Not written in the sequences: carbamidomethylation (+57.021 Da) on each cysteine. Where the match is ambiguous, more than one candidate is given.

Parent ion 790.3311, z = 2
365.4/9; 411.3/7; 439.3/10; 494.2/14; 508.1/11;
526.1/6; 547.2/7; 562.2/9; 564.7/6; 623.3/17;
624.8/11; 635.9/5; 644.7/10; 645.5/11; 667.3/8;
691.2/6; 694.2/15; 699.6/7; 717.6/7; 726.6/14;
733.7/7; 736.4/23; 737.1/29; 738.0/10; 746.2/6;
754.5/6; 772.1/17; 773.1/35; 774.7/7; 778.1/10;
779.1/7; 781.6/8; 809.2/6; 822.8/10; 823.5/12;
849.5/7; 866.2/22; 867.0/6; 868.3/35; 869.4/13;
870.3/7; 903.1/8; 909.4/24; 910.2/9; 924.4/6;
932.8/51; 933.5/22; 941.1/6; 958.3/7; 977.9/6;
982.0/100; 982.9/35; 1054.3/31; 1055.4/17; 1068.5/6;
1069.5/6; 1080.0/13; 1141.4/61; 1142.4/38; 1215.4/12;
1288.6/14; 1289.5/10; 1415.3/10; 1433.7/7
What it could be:
* AGYFSWNMEESMK | 0.99
Mods: none
Calculated monoisotopic mass: 1578.6483 Da
Measured neutral mass: 1578.648 Da
Order taken from the database: A1-Y3, N7-M8, S11-K13
Annotated peaks:
365.4/9 (unknown); 411.3/7 (unknown); 439.3/10 (b4+); 494.2/14 (y4+); 508.1/11 (b5-H2O+);
526.1/6 (b5+); 547.2/7 (unknown); 562.2/9 (y9-H2O++); 564.7/6 (unknown); 623.3/17 (y5+);
624.8/11 (unknown); 635.9/5 (unknown); 644.7/10 (y10++); 645.5/11 (unknown); 667.3/8 (unknown);
691.2/6 (unknown); 694.2/15 (b6-H2O+); 699.6/7 (unknown); 717.6/7 (unknown); 726.6/14 (unknown);
733.7/7 (unknown); 736.4/23 (unknown); 737.1/29 (unknown); 738.0/10 (unknown); 746.2/6 (unknown);
754.5/6 (unknown); 772.1/17 (unknown); 773.1/35 (unknown); 774.7/7 (unknown); 778.1/10 (unknown);
779.1/7 (unknown); 781.6/8 (precursor-H2O++); 809.2/6 (b7-NH3+); 822.8/10 (unknown); 823.5/12 (unknown);
849.5/7 (unknown); 866.2/22 (unknown); 867.0/6 (unknown); 868.3/35 (y7+); 869.4/13 (y7+ isotope);
870.3/7 (unknown); 903.1/8 (unknown); 909.4/24 (unknown); 910.2/9 (unknown); 924.4/6 (unknown);
932.8/51 (unknown); 933.5/22 (unknown); 941.1/6 (unknown); 958.3/7 (unknown); 977.9/6 (unknown);
982.0/100 (unknown); 982.9/35 (unknown); 1054.3/31 (y8+); 1055.4/17 (y8+ isotope); 1068.5/6 (b9-H2O+);
1069.5/6 (unknown); 1080.0/13 (unknown); 1141.4/61 (y9+); 1142.4/38 (y9+ isotope); 1215.4/12 (b10+);
1288.6/14 (y10+); 1289.5/10 (y10+ isotope); 1415.3/10 (unknown); 1433.7/7 (unknown)

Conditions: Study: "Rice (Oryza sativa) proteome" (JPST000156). This sample is of Oryza sativa origin. Cleaved with trypsin. Source instrument: LTQ Orbitrap. Fragment tolerance: 0.5 m/z.